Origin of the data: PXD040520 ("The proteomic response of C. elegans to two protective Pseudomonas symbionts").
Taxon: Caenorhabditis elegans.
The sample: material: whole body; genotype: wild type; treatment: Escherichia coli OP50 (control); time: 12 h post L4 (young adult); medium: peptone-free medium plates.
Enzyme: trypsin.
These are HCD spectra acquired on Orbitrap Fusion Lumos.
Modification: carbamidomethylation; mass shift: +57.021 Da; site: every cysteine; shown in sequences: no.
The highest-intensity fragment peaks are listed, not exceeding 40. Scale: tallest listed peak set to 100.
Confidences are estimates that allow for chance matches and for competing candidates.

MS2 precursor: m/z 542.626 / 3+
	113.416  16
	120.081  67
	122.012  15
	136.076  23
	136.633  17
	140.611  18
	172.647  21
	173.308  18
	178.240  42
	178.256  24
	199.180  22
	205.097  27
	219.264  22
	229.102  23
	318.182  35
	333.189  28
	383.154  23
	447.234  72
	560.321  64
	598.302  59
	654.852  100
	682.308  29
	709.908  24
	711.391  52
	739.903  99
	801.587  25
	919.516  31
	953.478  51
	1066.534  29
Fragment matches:
| m/z | ion |
|---|---|
| 120.081 | imm F |
| 205.097 | b2+ |
| 318.182 | b3+ |
| 333.189 | y3+ |
| 447.234 | y4+ |
| 560.321 | y5+ |
| 598.302 | y11++ |
| 654.852 | y12++ |
| 682.308 | b6+ |
| 711.391 | y13++ |
| 739.903 | y14++ |
| 953.478 | b9+ |
| 1066.534 | b10+ |
Candidates, best first:
#1 FGLINDLSALLNTGR, carrying a sodium ion in place of a proton (+21.982 Da) at an undetermined site 90%
Precursor neutral mass: 1624.856 Da